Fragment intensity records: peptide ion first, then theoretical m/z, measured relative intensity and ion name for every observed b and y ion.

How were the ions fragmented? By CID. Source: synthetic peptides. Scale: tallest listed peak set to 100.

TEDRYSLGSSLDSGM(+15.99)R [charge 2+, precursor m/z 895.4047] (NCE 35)
(322.154, 0.2) <y2>
(346.124, 0.4) <b3>
(379.176, 0.7) <y3>
(463.206, 0.1) <y9^2+>
(466.208, 32.1) <y4>
(502.226, 2.9) <b4>
(505.233, 0.4) <b9^2+>
(563.264, 0.5) <y11^2+>
(581.235, 2.3) <y5>
(605.291, 4.0) <b11^2+>
(662.804, 0.3) <b12^2+>
(665.289, 2.0) <b5>
(694.319, 1.5) <y6>
(706.320, 0.8) <b13^2+>
(722.846, 31.7) <y13^2+>
(752.321, 1.7) <b6>
(780.360, 52.8) <y14^2+>
(781.351, 2.9) <y7>
(808.349, 1.2) <b15^2+>
(844.881, 1.1) <y15^2+>
(865.405, 8.9) <b7>
(868.383, 4.0) <y8>
(922.427, 1.4) <b8>
(925.404, 3.8) <y9>
(1009.458, 1.7) <b9>
(1038.488, 1.3) <y10>
(1096.491, 1.0) <b10>
(1125.521, 2.5) <y11>
(1209.575, 3.3) <b11>
(1288.584, 3.7) <y12>
(1324.602, 100.0) <b12>
(1411.634, 2.0) <b13>
(1468.655, 1.0) <b14>
(1615.690, 2.2) <b15>

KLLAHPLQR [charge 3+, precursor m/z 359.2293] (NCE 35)
(121.597, 0.1) <b2^2+>
(152.092, 0.1) <y2^2+>
(175.119, 4.3) <y1>
(178.139, 0.3) <b3^2+>
(208.634, 0.2) <y3^2+>
(213.657, 0.1) <b4^2+>
(242.186, 0.8) <b2>
(257.161, 98.4) <y4^2+>
(282.187, 6.6) <b5^2+>
(303.178, 9.4) <y2>
(325.690, 9.2) <y5^2+>
(330.713, 1.4) <b6^2+>
(361.209, 2.8) <y6^2+>
(387.255, 1.4) <b7^2+>
(416.262, 10.1) <y3>
(417.751, 47.0) <y7^2+>
(451.285, 2.1) <b8^2+>
(474.293, 100.0) <y8^2+>
(513.314, 32.0) <y4>
(563.366, 12.9) <b5>
(650.373, 2.0) <y5>
(660.419, 0.2) <b6>
(721.410, 1.8) <y6>
(773.503, 0.3) <b7>

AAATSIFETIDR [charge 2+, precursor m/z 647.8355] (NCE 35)
(175.119, 0.1) <y1>
(214.119, 1.8) <b3>
(290.146, 8.7) <y2>
(315.166, 6.1) <b4>
(390.698, 0.4) <y6^2+>
(402.198, 4.3) <b5>
(403.230, 9.8) <y3>
(447.240, 0.3) <y7^2+>
(490.756, 0.7) <y8^2+>
(504.278, 22.1) <y4>
(515.282, 18.0) <b6>
(541.280, 4.2) <y9^2+>
(576.798, 16.0) <y10^2+>
(612.317, 2.8) <y11^2+>
(633.320, 22.9) <y5>
(662.351, 3.9) <b7>
(780.389, 100.0) <y6>
(791.393, 8.3) <b8>
(892.441, 4.8) <b9>
(893.473, 26.2) <y7>
(980.505, 27.6) <y8>
(1005.525, 3.7) <b10>
(1081.552, 12.0) <y9>
(1120.552, 3.6) <b11>
(1152.589, 5.2) <y10>
(1223.627, 0.2) <y11>